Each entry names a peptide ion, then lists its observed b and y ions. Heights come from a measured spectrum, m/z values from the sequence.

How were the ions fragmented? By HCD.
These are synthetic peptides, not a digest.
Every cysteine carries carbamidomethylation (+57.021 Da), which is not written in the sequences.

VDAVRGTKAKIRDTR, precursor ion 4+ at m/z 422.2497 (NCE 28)
529.641; 100% y(14)+++
491.299; 35% y(13)+++
276.167; 15% y(2)
215.103; 3% b(2)
467.620; 3% y(12)+++
430.259; 1% y(7)++
470.944; 1% b(13)+++

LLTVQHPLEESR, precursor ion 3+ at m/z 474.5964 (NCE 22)
598.307; 100% y(10)++
227.175; 15% b(2)
654.849; 12% y(11)++
547.783; 7% y(9)++
498.249; 5% y(8)++
730.373; 5% y(6)
365.690; 4% y(6)++
434.220; 3% y(7)++
262.151; 2% y(2)
867.432; 2% y(7)
328.223; 1% b(3)

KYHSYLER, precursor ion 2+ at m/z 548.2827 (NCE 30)
402.704; 100% y(6)++
804.400; 75% y(6)
667.341; 73% y(5)
175.119; 41% y(1)
967.463; 39% y(7)
484.235; 27% y(7)++
580.309; 15% y(4)
292.166; 14% b(2)
429.224; 12% b(3)
516.257; 6% b(4)
417.246; 4% y(3)
921.446; 4% b(7)
304.162; 2% y(2)
461.227; 1% b(7)++

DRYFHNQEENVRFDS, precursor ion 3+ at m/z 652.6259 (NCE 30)
417.188; 100% b(6)++
481.217; 78% b(7)++
360.167; 66% b(5)++
719.326; 66% b(5)
545.739; 53% b(8)++
582.267; 53% b(4)
866.400; 53% y(7)
995.443; 50% y(8)
737.358; 41% y(6)
524.246; 25% y(4)
610.260; 25% b(9)++
623.315; 19% y(5)
667.281; 19% b(10)++
1123.501; 19% y(9)
833.369; 16% b(6)
687.805; 12% y(11)++
1237.544; 12% y(10)
761.339; 9% y(12)++
106.050; 6% y(1)
221.077; 6% y(2)
272.135; 6% b(2)
435.199; 6% b(3)
619.276; 6% y(10)++
868.400; 6% b(13)++
369.182; 3% y(6)++
562.254; 3% y(9)++
716.816; 3% b(11)++
925.914; 3% b(14)++

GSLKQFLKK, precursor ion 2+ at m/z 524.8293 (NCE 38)
147.113; 100% y(1)
275.208; 64% y(2)
791.514; 62% y(6)
663.419; 43% y(5)
514.298; 37% b(5)
661.367; 29% b(6)
535.360; 23% y(4)
388.292; 20% y(3)
774.451; 16% b(7)
145.061; 12% b(2)
396.261; 12% y(6)++
386.240; 9% b(4)
904.598; 8% y(7)
452.803; 7% y(7)++
258.145; 6% b(3)

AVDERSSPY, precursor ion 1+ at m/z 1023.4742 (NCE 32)
738.342; 100% y(6)
279.134; 14% y(2)
609.299; 14% y(5)
571.283; 11% b(5)
745.348; 6% b(7)
286.140; 4% b(3)
658.315; 4% b(6)
853.369; 3% y(7)
366.166; 2% y(3)
415.182; 2% b(4)
842.400; 2% b(8)
171.113; 1% b(2)

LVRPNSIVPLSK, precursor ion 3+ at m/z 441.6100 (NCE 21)
444.282; 100% y(4)
543.350; 64% y(5)
555.835; 58% y(10)++
667.389; 51% b(6)
605.369; 46% y(11)++
780.473; 44% b(7)
222.644; 22% y(4)++
390.740; 19% b(7)++
334.198; 13% b(6)++
440.274; 13% b(8)++
234.145; 11% y(2)
272.179; 11% y(5)++
879.541; 10% b(8)
213.160; 8% b(2)
580.357; 7% b(5)
656.434; 7% y(6)
369.261; 4% b(3)
347.229; 3% y(3)
290.682; 2% b(5)++
477.785; 2% y(9)++
743.466; 2% y(7)

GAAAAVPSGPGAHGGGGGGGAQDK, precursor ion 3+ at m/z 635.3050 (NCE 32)
732.335; 100% y(18)++
342.177; 22% b(5)
640.292; 16% y(16)++
271.140; 14% b(4)
781.869; 13% y(19)++
200.103; 12% b(3)
860.386; 10% y(11)
611.782; 9% y(15)++
683.808; 9% y(17)++
441.246; 7% b(6)
997.445; 7% y(12)
262.140; 4% y(2)
817.388; 4% y(20)++
129.066; 3% b(2)
499.226; 3% y(12)++
803.364; 3% y(10)
147.113; 2% y(1)
390.198; 1% y(3)
746.343; 1% y(9)
1222.556; 1% y(15)

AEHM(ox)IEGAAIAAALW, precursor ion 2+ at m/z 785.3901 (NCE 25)
591.285; 100% b(12)++
555.766; 96% b(11)++
626.803; 41% b(13)++
318.181; 34% y(2)
520.247; 33% b(10)++
205.097; 25% y(1)
1252.599; 14% b(13)
926.404; 11% b(9)
463.705; 10% b(9)++
1039.488; 9% b(10)
1110.525; 6% b(11)
1181.562; 6% b(12)
855.367; 4% b(8)
389.218; 3% y(3)
531.293; 3% y(5)
598.265; 3% b(5)
683.345; 3% b(14)++
1365.683; 3% b(14)
460.255; 2% y(4)
727.308; 2% b(6)
485.181; 1% b(4)

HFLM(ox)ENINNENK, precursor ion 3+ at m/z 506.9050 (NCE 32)
618.284; 100% y(5)
545.254; 71% b(4)
398.219; 65% b(3)
788.340; 51% b(6)
285.135; 37% b(2)
504.241; 36% y(4)
261.156; 35% y(2)
731.368; 32% y(6)
674.297; 29% b(5)
273.131; 24% b(4)++
147.113; 13% y(1)
337.652; 10% b(5)++
390.198; 9% y(3)
451.215; 8% b(7)++
845.411; 6% y(7)
394.673; 4% b(6)++
901.424; 3% b(7)
974.454; 2% y(8)

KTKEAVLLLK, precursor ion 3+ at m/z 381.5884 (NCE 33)
260.197; 100% y(2)
147.113; 92% y(1)
373.281; 53% y(3)
486.365; 49% y(4)
230.150; 23% b(2)
770.477; 11% b(7)
558.325; 10% b(5)
657.393; 9% b(6)
785.513; 9% y(7)
585.433; 8% y(5)
656.471; 6% y(6)
358.245; 5% b(3)
243.686; 4% y(4)++
457.308; 4% y(8)++
279.666; 3% b(5)++
385.742; 3% b(7)++
487.287; 3% b(4)
883.561; 3% b(8)
187.144; 1% y(3)++
507.832; 1% y(9)++